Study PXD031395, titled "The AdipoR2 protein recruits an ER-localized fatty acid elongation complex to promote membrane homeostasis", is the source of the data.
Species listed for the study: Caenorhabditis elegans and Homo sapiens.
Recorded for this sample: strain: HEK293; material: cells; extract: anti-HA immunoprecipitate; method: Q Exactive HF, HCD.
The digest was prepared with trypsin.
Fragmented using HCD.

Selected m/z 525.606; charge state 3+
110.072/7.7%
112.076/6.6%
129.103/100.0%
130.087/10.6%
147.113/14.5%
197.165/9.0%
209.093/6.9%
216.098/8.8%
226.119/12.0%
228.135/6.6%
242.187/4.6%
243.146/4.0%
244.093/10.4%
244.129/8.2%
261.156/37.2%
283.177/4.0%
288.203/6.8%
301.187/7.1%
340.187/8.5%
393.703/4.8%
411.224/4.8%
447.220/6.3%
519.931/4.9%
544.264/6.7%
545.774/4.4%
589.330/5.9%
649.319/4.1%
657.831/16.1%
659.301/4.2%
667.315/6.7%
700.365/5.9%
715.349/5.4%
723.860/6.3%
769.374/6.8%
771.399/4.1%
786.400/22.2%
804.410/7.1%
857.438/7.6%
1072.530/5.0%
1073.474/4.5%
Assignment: no reliable match
Observed mass: 1573.796 Da